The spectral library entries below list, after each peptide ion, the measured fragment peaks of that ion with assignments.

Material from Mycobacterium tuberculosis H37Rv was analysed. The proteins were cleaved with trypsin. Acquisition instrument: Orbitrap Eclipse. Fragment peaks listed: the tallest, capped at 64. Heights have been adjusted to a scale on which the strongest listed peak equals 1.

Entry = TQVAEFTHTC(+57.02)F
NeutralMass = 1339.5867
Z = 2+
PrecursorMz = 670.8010
m/z | rel. int. | annotation
---: | ---: | ---:
110.07 | 0.034 | imm(H)
119.08 | 0.081 | 
120.08 | 0.050 | imm(F)
129.10 | 0.085 | 
133.06 | 0.345 | 
135.08 | 0.054 | 
147.11 | 0.053 | 
171.11 | 0.044 | 
175.12 | 0.114 | 
181.66 | 0.078 | 
181.67 | 0.036 | 
185.09 | 0.163 | 
195.08 | 0.133 | 
199.11 | 0.045 | 
212.10 | 0.034 | b2-18
213.09 | 0.157 | b2-17
227.10 | 0.058 | 
230.11 | 0.348 | b2
240.14 | 0.034 | 
303.18 | 0.046 | 
324.12 | 0.096 | 
329.18 | 0.063 | b3
341.15 | 0.083 | 
342.13 | 0.228 | 
375.24 | 0.061 | 
411.15 | 0.054 | 
439.15 | 0.078 | 
442.78 | 0.074 | 
456.17 | 0.160 | 
482.78 | 0.034 | 
488.32 | 0.097 | 
564.23 | 0.073 | y4
587.39 | 0.177 | 
612.85 | 0.045 | 
613.35 | 0.065 | 
653.34 | 0.044 | 
661.86 | 0.108 | 
665.27 | 0.039 | y5
686.45 | 0.126 | 
687.31 | 0.035 | 
708.36 | 0.038 | 
712.43 | 0.068 | 
714.43 | 0.039 | 
746.39 | 0.049 | 
787.50 | 0.131 | 
795.92 | 0.035 | 
812.34 | 0.042 | y6
867.54 | 0.042 | 
870.46 | 0.068 | 
884.56 | 1.000 | 
908.44 | 0.044 | 
941.38 | 0.048 | y7
956.50 | 0.058 | 
983.43 | 0.047 | 
987.50 | 0.063 | 
994.40 | 0.048 | y8-18
998.60 | 0.245 | 
1012.42 | 0.136 | y8
1093.48 | 0.039 | y9-18
1096.60 | 0.045 | 
1109.63 | 0.045 | 
1111.49 | 0.188 | y9
1127.64 | 0.121 | 
1138.61 | 0.036 | 
END
Est. probability: 99%

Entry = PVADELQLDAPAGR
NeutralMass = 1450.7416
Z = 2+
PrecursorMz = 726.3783
m/z | rel. int. | annotation
---: | ---: | ---:
119.05 | 0.201 | 
127.04 | 0.109 | 
129.10 | 0.124 | 
147.11 | 0.103 | 
147.66 | 0.507 | 
147.68 | 0.184 | 
159.51 | 0.101 | 
169.13 | 0.732 | a2
175.12 | 0.288 | y1
181.65 | 0.113 | 
181.67 | 0.139 | 
185.16 | 0.255 | 
197.13 | 0.366 | b2
201.13 | 0.107 | 
213.16 | 0.104 | 
250.67 | 0.096 | 
268.17 | 0.219 | b3
272.17 | 0.131 | 
276.17 | 0.110 | 
299.17 | 0.121 | 
309.05 | 0.102 | 
310.14 | 0.127 | 
311.55 | 0.107 | 
330.98 | 0.099 | 
356.19 | 0.246 | 
357.18 | 0.120 | int QLD
382.21 | 0.152 | 
383.19 | 0.288 | b4
400.23 | 0.277 | y4
401.23 | 0.098 | 
410.20 | 0.119 | 
427.23 | 0.196 | 
471.27 | 0.492 | y5
485.24 | 0.116 | 
498.30 | 0.126 | 
499.30 | 0.276 | 
507.22 | 0.100 | 
512.24 | 0.253 | b5
542.27 | 0.189 | 
563.80 | 0.171 | 
586.30 | 0.332 | y6
596.27 | 0.125 | 
613.30 | 0.141 | 
616.37 | 0.122 | 
622.34 | 0.129 | 
626.32 | 0.118 | 
670.34 | 0.128 | 
699.38 | 0.413 | y7
708.38 | 0.185 | 
716.88 | 0.141 | 
753.38 | 0.119 | b7
827.44 | 0.386 | y8
908.45 | 0.349 | 
909.45 | 0.691 | 
940.52 | 0.305 | y9
948.45 | 0.145 | 
1010.51 | 0.140 | 
1069.55 | 0.229 | y10
1110.54 | 0.151 | 
1111.55 | 0.159 | 
1184.59 | 0.336 | y11
1240.58 | 0.161 | 
1255.63 | 1.000 | y12
1354.71 | 0.128 | y13
END
Est. probability: 99%

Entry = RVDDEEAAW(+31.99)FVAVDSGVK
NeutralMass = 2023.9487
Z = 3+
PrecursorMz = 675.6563
m/z | rel. int. | annotation
---: | ---: | ---:
120.08 | 0.595 | b2-17^2+
129.10 | 0.187 | y1-18
136.07 | 0.379 | 
147.11 | 0.200 | y1
173.13 | 0.400 | 
174.05 | 0.510 | 
181.66 | 0.174 | 
198.06 | 0.136 | 
201.09 | 0.218 | 
201.12 | 0.284 | 
202.05 | 0.141 | 
335.19 | 0.273 | 
355.16 | 0.134 | 
369.26 | 0.159 | 
390.23 | 0.331 | y4
406.23 | 0.341 | 
443.76 | 0.270 | 
445.26 | 0.413 | 
445.77 | 0.450 | 
479.28 | 0.266 | 
486.23 | 0.234 | b4
505.27 | 0.266 | 
543.80 | 0.214 | 
604.33 | 0.416 | y6
618.33 | 0.207 | 
644.35 | 0.139 | 
646.35 | 0.180 | 
666.83 | 0.159 | 
668.36 | 0.927 | 
682.80 | 0.137 | 
716.81 | 0.197 | 
717.32 | 0.278 | 
725.82 | 0.150 | 
726.32 | 0.294 | 
743.42 | 0.151 | 
744.32 | 0.466 | b6
767.43 | 0.349 | 
773.43 | 0.868 | 
774.43 | 1.000 | y8
792.47 | 0.217 | 
793.48 | 0.218 | 
815.35 | 0.623 | b7
858.51 | 0.163 | 
868.47 | 0.558 | 
886.51 | 0.679 | 
889.52 | 0.618 | 
903.41 | 0.818 | 
921.50 | 0.580 | y9
929.55 | 0.136 | 
939.51 | 0.399 | 
957.54 | 0.690 | 
1024.53 | 0.135 | 
1025.54 | 0.151 | 
1035.56 | 0.135 | 
1050.53 | 0.172 | 
1068.55 | 0.266 | 
1086.59 | 0.340 | 
1104.45 | 0.813 | b9
1139.58 | 0.243 | y10
1149.56 | 0.195 | 
1157.61 | 0.145 | 
1223.53 | 0.202 | a10
1240.66 | 0.149 | 
1251.52 | 0.346 | b10
END
Est. probability: 90%